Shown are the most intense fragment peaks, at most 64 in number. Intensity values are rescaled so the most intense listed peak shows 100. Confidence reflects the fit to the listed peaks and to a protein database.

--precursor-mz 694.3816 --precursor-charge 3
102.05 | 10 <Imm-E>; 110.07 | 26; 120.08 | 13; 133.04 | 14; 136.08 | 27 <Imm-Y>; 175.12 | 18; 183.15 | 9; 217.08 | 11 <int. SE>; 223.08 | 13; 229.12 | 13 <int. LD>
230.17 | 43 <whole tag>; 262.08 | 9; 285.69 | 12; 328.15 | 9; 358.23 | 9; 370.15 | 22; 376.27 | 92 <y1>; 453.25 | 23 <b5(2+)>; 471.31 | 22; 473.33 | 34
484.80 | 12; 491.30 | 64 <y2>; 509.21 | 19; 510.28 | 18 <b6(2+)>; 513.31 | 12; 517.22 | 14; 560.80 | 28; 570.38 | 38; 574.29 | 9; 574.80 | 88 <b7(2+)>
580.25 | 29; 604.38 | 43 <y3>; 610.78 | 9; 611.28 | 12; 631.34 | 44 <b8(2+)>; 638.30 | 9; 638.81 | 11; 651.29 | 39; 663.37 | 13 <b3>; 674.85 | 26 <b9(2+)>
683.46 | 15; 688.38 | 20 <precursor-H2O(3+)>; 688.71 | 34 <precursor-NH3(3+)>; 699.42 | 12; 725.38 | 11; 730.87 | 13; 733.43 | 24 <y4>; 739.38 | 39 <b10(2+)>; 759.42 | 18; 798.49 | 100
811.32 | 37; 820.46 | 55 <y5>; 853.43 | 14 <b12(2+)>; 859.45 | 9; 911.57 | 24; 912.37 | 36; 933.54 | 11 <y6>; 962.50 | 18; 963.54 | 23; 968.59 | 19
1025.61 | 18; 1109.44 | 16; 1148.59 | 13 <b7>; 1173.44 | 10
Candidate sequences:
1) (+229.16)-RYNIENELSELDK(+229.16) (almost certain)
Modifications: a TMT 6/10/11-plex tag on the N-terminus and a TMT 6/10/11-plex tag on K13; Formula: C85[13C]8H151N21[15N]2O30; Precursor mass error: +1.1 ppm; Bonds covered: 9 of 12; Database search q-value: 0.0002; Measured neutral mass: 2080.123 Da
Probable co-eluting peptide: (+229.16)-QIVLDIGGM(+15.99)TC(+57.02)AAC(+57.02)SSR [z=3] - y1 175.12, b2 471.31, y4 509.21, b3 570.38, y5 580.25, y6 651.29, b4 683.46, b5 798.49, y7 811.32, b6 911.57, y8 912.37, b7 968.59, b8 1025.61, y11 1173.44

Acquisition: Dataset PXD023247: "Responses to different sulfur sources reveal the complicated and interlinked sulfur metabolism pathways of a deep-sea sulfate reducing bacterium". The biological source of the sample is Oceanidesulfovibrio marinus. The protease here was trypsin. Run on Q Exactive Plus, fragmented with HCD.